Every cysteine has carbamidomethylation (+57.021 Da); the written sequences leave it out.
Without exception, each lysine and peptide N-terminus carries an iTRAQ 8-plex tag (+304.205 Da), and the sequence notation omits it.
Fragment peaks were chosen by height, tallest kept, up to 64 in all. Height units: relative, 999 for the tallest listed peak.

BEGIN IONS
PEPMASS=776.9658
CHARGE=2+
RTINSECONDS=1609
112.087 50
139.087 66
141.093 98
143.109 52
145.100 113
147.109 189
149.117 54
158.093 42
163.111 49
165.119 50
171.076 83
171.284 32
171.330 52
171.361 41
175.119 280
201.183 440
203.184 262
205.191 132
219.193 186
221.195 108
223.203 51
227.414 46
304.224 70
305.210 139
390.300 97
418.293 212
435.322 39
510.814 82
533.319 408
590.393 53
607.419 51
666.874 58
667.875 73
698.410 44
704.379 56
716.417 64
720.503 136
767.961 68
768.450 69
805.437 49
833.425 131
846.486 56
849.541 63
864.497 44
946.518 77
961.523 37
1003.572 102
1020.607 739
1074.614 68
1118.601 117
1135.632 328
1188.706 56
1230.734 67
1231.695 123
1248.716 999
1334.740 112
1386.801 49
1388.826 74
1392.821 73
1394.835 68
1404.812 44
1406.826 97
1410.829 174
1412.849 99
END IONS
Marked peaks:
y1 175.119
y2 607.419
y3 720.503
y4 849.541
y6 1020.607
y6++ 510.814
y7 1135.632
b1 418.293
b2 533.319
b4 704.379
b5 833.425
b6 946.518
y1-NH3 158.093
y2-NH3 590.393
y6-NH3 1003.572
y7-NH3 1118.601
a1 390.300
a5 805.437
p-H2O++ 767.961
p-NH3++ 768.450
imm. R-NH3 112.087
cleaved tag 305.210
Best hit: LDGNEIKR
How sure: very high
Modifications: only the fixed ones | Formula: C53[13C]14H117N19[15N]2O20 | Theoretical neutral mass: 1551.9194 Da | Error: -1.5 ppm | Share of listed intensity explained: 42% | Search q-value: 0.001 | Taxon: Capra hircus

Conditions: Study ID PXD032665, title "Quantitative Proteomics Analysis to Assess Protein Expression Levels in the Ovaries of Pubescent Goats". The sample originates from Capra hircus. The sample: strain: Anhui white goat; material: ovary; itraq mix: prepubertal and pubertal ovaries. The protease here was trypsin. The instrument used was Q Exactive HF.